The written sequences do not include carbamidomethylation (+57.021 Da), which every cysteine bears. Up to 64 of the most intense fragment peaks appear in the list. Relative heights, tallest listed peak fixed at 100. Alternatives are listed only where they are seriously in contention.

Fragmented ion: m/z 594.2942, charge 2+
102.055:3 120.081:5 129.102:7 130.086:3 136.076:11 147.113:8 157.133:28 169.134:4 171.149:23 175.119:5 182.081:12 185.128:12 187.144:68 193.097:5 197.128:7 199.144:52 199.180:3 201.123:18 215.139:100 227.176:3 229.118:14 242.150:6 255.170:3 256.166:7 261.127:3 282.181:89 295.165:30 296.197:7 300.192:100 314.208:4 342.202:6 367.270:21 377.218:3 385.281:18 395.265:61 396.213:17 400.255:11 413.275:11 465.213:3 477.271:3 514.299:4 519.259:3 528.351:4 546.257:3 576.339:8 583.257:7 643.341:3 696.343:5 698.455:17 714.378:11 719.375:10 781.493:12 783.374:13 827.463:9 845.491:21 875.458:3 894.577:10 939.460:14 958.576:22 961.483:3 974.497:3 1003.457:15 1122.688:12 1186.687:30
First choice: ALGYSLAM(+15.99)AM(+15.99)K
Certainty: 0.90
Alternatives: none found
Elemental formula: C51H86N12O16S2 | Mass error: +1.0 ppm | Matched intensity: 14% | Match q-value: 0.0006 | Measured neutral mass: 1186.574 Da | Order taken from the database: A1-L2, A7-M10
Fragment ions: 147.113 [y1], 583.257 [y5], 696.343 [y6], 783.374 [y7], 1003.457 [y9], 185.128 [b2], 242.150 [b3], 129.102 [y1-H2O], 130.086 [y1-NH3], 519.259 [y5-CH4SO], 719.375 [y7-CH4SO], 465.213 [y8-NH3^2], 939.460 [y9-CH4SO], 157.133 [a2], 136.076 [imm Y]

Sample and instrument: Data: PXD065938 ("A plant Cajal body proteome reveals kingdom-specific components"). Species sampled: Nicotiana benthamiana. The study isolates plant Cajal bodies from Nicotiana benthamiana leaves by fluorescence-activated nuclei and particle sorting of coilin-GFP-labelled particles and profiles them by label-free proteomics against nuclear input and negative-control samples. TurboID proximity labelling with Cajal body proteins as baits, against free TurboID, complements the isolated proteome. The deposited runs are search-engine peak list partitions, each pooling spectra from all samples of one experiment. The peptides result from digestion with trypsin. The peak lists were processed by MaxQuant, which moves fragments of known charge to their 1+ m/z.